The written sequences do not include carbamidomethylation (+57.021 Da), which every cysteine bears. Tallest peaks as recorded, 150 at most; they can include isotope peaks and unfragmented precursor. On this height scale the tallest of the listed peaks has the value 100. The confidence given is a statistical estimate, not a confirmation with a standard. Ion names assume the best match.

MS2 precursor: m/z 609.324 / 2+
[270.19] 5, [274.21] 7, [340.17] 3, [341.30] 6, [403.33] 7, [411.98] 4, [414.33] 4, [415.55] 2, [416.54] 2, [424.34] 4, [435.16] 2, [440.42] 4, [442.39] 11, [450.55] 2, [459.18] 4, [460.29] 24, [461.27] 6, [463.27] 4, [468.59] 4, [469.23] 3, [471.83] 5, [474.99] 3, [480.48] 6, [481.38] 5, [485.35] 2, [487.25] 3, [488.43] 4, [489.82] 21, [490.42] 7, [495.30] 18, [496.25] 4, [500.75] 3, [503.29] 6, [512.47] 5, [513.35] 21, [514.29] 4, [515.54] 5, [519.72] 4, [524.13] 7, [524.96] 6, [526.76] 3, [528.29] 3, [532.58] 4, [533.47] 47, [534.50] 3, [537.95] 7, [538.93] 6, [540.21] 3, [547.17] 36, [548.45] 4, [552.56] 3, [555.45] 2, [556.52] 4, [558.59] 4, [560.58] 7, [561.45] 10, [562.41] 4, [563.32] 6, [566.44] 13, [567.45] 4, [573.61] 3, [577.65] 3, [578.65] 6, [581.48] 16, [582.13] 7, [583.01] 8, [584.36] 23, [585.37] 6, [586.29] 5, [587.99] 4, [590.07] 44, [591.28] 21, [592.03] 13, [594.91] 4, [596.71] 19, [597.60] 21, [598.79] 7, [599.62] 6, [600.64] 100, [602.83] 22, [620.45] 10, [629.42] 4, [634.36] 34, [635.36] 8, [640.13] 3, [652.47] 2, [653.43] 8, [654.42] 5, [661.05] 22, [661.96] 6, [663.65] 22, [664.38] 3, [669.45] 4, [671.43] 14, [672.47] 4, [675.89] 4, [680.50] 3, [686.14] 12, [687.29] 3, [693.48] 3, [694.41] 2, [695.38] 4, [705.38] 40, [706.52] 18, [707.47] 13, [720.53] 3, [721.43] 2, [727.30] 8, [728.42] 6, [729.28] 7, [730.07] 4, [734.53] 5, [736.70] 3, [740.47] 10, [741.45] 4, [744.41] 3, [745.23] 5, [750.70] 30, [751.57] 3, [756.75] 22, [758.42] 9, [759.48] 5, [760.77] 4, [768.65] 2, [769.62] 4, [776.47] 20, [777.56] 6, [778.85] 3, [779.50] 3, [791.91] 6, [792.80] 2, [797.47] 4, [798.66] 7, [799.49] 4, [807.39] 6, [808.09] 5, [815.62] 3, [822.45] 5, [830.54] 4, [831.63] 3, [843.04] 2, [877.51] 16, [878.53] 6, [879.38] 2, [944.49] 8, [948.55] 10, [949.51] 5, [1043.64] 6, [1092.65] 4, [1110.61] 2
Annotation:
274.21	y2
403.33	y3
460.29	y4
547.17	y5
634.36	y6
705.38	y7
776.47	y8
877.51	y9
948.55	y10
270.19	b3
341.30	b4
442.39	b5
513.35	b6
584.36	b7
671.43	b8
758.42	b9
944.49	b11
1043.64	b12
424.34	b5-H2O
495.30	b6-H2O
566.44	b7-H2O
653.43	b8-H2O
740.47	b9-H2O
797.47	b10-H2O
414.33	a5
600.64	parent-H2O++
461.27	y4 M+1
496.25	b6-H2O M+1
514.29	b6 M+1
567.45	b7-H2O M+1
585.37	b7 M+1
635.36	y6 M+1
672.47	b8 M+1
706.52	y7 M+1
741.45	b9-H2O M+1
777.56	y8 M+1
878.53	y9 M+1
949.51	y10 M+1
Best hit: GLVATAASSGEVR
Assignment confidence: 99%
Could also be: -
Backbone bonds with an ion: 10 of 12
Source protein: Uncharacterized protein (CHLRE_05g231000v5, A0A2K3DRY7)
Location: 293-305
Organism: Chlamydomonas reinhardtii
Precursor neutral mass: 1216.633 Da
Residues whose order the peaks leave open: G1-V3

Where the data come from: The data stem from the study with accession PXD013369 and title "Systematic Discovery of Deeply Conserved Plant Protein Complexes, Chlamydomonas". Biological source: Chlamydomonas reinhardtii. Sample conditions: run type: fraction series; strain: UTEX 2337 (cell wall-less); material: whole cells; extract: nuclear extract (CelLytic PN kit); method: size exclusion fractionation (BioSep-SEC-s4000), Orbitrap Fusion; fraction: 34. Digestion was done with trypsin. Fragment m/z values are accurate only to about 0.5.